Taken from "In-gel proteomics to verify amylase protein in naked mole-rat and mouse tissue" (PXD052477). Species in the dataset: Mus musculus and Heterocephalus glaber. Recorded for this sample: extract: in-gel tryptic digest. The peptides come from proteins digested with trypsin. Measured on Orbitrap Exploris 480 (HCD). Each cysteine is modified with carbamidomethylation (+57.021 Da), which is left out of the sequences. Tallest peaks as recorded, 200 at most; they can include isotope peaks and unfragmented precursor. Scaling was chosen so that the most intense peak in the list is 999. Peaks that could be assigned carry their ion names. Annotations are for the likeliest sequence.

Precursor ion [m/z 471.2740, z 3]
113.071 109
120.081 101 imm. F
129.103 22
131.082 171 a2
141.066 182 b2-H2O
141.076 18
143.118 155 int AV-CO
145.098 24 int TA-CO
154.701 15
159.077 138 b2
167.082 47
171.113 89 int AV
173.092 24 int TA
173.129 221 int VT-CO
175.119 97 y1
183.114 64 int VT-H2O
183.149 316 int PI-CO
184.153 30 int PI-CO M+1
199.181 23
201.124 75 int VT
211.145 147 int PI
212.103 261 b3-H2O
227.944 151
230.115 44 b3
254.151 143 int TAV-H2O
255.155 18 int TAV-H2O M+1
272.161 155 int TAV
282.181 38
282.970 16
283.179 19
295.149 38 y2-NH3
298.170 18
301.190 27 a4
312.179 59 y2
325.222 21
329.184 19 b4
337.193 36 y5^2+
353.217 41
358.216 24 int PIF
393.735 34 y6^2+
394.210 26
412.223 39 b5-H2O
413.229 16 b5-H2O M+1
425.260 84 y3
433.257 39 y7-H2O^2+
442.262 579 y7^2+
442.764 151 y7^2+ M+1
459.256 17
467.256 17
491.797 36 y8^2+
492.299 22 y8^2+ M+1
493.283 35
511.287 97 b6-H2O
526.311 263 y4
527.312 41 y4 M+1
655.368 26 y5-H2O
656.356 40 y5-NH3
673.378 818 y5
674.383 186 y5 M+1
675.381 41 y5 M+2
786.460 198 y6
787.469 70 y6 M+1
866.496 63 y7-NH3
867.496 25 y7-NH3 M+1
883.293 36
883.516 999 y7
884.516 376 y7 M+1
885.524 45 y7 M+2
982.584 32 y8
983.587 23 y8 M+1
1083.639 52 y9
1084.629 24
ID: GTAVTVPIFTLHR (almost certain)
Modified residues: none | Theoretical neutral mass: 1410.7983 Da | Intensity explained: 91% | Cleavages seen: 11 of 12 | Precursor neutral mass: 1410.800 Da | Residues whose order the peaks leave open: G1-T2